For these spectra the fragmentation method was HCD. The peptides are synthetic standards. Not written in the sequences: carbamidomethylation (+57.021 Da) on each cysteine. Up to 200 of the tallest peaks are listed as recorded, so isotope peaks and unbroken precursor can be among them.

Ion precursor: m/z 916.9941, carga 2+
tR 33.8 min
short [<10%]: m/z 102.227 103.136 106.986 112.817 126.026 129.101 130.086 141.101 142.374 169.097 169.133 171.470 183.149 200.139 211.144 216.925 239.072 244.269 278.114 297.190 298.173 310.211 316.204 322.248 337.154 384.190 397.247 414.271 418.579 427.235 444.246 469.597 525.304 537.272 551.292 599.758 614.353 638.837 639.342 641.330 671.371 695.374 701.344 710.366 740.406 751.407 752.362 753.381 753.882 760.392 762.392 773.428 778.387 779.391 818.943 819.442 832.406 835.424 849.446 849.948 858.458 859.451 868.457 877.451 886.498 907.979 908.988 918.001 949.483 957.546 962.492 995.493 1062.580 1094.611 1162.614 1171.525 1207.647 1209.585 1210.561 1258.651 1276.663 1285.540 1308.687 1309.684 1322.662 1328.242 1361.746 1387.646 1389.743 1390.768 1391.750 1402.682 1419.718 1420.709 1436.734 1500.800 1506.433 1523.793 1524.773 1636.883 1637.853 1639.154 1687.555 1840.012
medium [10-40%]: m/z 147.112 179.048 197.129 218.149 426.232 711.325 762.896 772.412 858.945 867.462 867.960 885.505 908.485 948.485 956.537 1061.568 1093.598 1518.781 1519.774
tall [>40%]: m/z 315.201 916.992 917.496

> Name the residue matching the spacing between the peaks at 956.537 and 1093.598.
Taking the difference yields 137.061, in agreement with histidine (H), residue mass 137.059.

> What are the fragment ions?
m/z 315.201: y3
m/z 917.496: parent++ iso1
m/z 916.992: parent++
m/z 867.462: y17++
m/z 867.960: y17++ iso1
m/z 1518.781: b15
m/z 426.232: y4-H2O
m/z 147.112: y1
m/z 956.537: y10
m/z 772.412: y8
m/z 908.485: parent-NH3++
m/z 1519.774: b15 iso1
m/z 858.945: y17-NH3++
m/z 197.129: b2
m/z 218.149: y2
m/z 1061.568: b10
m/z 948.485: b9
m/z 762.896: y15++ iso1
m/z 1093.598: y11
m/z 885.505: y9
m/z 671.371: y7
m/z 1308.687: y13
m/z 877.451: b8
m/z 1419.718: y14-NH3
m/z 297.190: y3-H2O
m/z 908.988: parent-NH3++ iso1
m/z 907.979: parent-H2O++
m/z 316.204: y3 iso1
m/z 762.392: y15++
m/z 169.097: internal PA
m/z 949.483: b9 iso1
m/z 1309.684: y13 iso1
m/z 1389.743: b14
m/z 710.366: y14-NH3++
m/z 753.882: y15-NH3++
m/z 129.101: y1-H2O
m/z 169.133: a2
m/z 918.001: parent++ iso2
m/z 858.458: y17-H2O++
m/z 1162.614: b11
m/z 818.943: y16++
m/z 1636.883: y16
m/z 1207.647: y12
m/z 183.149: internal PL-CO
m/z 397.247: b4
m/z 1062.580: b10 iso1
m/z 444.246: y4
m/z 859.451: y17-NH3++ iso1
m/z 1276.663: b13
m/z 1094.611: y11 iso1
m/z 130.086: y1-NH3
m/z 1523.793: y15
m/z 740.406: b7
m/z 1420.709: y14-NH3 iso1
m/z 868.457: y17++ iso2
m/z 639.342: b13++ iso1
m/z 957.546: y10 iso1
m/z 310.211: b3
m/z 211.144: internal PL
m/z 614.353: y6
m/z 638.837: b13++
m/z 298.173: y3-NH3
m/z 753.381: y15-H2O++
m/z 835.424: b17-NH3++
m/z 141.101: internal PA-CO
m/z 525.304: b5
m/z 1361.746: a14
m/z 1500.800: b15-H2O
m/z 695.374: b14++
m/z 1436.734: y14
m/z 819.442: y16++ iso1
m/z 1258.651: b13-H2O
m/z 427.235: y4-H2O iso1
m/z 200.139: y2-H2O

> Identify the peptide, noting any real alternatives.
VPLSQTNHALTGGLEPAK (99%)